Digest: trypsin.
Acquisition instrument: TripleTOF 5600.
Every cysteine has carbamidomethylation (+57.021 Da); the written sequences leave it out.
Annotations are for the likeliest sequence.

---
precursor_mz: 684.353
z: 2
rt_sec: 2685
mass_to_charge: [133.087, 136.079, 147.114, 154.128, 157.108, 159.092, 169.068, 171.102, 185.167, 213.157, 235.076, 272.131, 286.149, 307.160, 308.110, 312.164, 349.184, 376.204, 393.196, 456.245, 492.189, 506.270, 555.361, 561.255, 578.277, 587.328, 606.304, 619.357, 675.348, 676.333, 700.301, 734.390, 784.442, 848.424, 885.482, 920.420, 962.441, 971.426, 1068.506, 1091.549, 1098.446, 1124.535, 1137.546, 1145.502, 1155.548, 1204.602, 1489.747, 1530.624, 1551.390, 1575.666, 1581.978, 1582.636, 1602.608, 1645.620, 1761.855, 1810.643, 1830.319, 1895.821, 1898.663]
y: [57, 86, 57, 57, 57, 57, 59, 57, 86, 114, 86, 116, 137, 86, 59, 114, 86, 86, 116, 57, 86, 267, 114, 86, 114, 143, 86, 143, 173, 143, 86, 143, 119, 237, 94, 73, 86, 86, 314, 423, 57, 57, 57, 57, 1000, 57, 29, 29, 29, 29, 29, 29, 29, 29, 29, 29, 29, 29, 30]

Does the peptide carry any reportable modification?
Yes, list oxidation on M10.

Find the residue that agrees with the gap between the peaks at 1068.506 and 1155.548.
The separation is 87.042, consistent with serine (S) at residue mass 87.032.

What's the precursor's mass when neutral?
Subtract 1.00728 from the m/z and multiply the result by 2: 1366.691 Da.

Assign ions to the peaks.
393.196: y3 +M(+15.99)AR | 506.270: y4 +I | 619.357: y5 +I | 734.390: y6 +D | 848.424: y7 +N | 1068.506: y9 +GY | 1155.548: y10 +S | 578.277: y10 2+ | 213.157: b2 +VL | 157.108: y1-H2O | 555.361: y5-CH4SO | 1091.549: y10-CH4SO | 1137.546: y10-H2O | 185.167: a2 | 675.348: parent-H2O 2+ | 456.245: internal NDII

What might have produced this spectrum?
VLSGYNDIIM(+15.99)AR
Probability correct: 99%

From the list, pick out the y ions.
y3, y4, y5, y6, y7, y9 and y10.